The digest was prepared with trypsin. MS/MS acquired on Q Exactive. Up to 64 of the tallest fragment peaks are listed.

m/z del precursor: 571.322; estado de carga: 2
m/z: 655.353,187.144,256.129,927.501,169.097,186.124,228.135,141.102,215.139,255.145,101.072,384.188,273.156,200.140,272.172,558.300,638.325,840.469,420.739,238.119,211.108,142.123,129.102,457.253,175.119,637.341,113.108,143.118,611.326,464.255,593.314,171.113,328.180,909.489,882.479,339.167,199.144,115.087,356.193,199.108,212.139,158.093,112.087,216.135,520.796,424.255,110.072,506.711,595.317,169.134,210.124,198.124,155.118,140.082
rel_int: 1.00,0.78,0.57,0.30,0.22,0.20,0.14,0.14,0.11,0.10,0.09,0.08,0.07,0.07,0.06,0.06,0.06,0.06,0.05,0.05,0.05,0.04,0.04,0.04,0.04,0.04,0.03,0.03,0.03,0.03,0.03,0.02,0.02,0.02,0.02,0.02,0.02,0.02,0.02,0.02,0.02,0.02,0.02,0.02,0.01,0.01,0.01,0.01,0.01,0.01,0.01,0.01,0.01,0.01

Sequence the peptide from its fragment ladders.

The precursor ion (m/z 571.322, charge 2+) has a neutral mass of 1140.629 Da.

The y-ion series, read from the C-terminus, with a start of 19.018 (water plus a proton):
y1 175.119: +156.101 = R
y2 272.172: +97.053 = P
y4 457.253: +185.081 = perhaps A + N, or G + Q (order unknown)
y5 558.300: +101.047 = T
y6 655.353: +97.053 = P
y7 840.469: +185.116 = K(+57.02)
y8 927.501: +87.032 = S
What remains between the final y ion and the whole peptide (MH+)? 214.14 = perhaps L/I + T (order unknown)

Putting the steps together: <214.14>SK(cam)PT<185.081>PR. This is not a full sequence.

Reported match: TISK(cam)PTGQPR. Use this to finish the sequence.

214.14 Da is TI, whose residues add up to 214.132.
185.081 Da is GQ, whose residues add up to 185.080.
The peptide's calculated mass is 1140.625 Da.

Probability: 90%
Peaks accounted for:
m/z 101.07: Q immonium
m/z 112.09: R-NH3 immonium
m/z 158.09: y1-NH3
m/z 171.11: internal PT-CO
m/z 175.12: y1
m/z 187.14: a2
m/z 199.11: internal PT
m/z 215.14: b2
m/z 238.12: internal PTG-H2O
m/z 255.15: y2-NH3
m/z 256.13: internal PTG
m/z 272.17: y2
m/z 273.16: internal SK(cam)
m/z 328.18: y6^2
m/z 384.19: internal PTGQ
m/z 420.74: y7^2
m/z 457.25: y4
m/z 464.26: y8^2
m/z 520.80: y9^2
m/z 558.30: y5
m/z 637.34: y6-H2O
m/z 638.33: y6-NH3
m/z 655.35: y6
m/z 840.47: y7
m/z 909.49: y8-H2O
m/z 927.50: y8